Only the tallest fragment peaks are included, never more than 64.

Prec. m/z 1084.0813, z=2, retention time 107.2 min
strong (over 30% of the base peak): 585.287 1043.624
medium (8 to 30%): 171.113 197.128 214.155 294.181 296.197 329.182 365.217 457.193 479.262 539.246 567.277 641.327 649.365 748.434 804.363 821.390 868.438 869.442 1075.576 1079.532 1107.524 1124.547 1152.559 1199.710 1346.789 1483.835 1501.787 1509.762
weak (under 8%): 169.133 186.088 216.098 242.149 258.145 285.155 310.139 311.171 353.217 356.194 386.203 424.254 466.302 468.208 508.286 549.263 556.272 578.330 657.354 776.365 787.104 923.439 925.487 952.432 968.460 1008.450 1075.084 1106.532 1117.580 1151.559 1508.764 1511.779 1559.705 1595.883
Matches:
1. QIENAQHFGVPVVVAVNAFK: 90%
Molecular formula: C100H155N27O27; Calculated monoisotopic mass: 2166.1586 Da; Cleavages seen: 12 of 19; Order not fixed by the main ion series: Q1-I2, E3-A5, G9-V10, P11-V13, F19-K20
Fragment annotation: 169.13 is internal VP-CO, 171.11 is internal VA, 186.09 is internal NA, 197.13 is internal VP, 214.16 is a2, 242.15 is b2, 285.16 is internal AVN, 294.18 is y2, 296.20 is internal VPV, 353.22 is internal GVPV, 356.19 is internal AVNA, 365.22 is y3, 466.30 is internal PVVVA, 468.21 is b4-NH3, 479.26 is y4, 539.25 is b5-NH3, 556.27 is b5, 578.33 is y5, 649.37 is y6, 748.43 is y7, 804.36 is b7-NH3, 821.39 is b7, 968.46 is b8, 1008.45 is b9-NH3, 1043.62 is y10, 1075.08 is precursor-H2O^2, 1075.58 is precursor-NH3^2, 1106.53 is b10-H2O, 1107.52 is b10-NH3, 1124.55 is b10, 1199.71 is y12, 1346.79 is y13, 1483.84 is y14, 1501.79 is b14-NH3

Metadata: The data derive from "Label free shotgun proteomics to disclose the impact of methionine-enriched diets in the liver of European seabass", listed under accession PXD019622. Derived from Dicentrarchus labrax. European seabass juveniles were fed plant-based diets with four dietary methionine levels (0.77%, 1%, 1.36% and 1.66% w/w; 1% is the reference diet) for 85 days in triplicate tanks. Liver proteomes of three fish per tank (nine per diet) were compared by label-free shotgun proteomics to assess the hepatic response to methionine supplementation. Proteolysis: trypsin. Instrument: Q Exactive.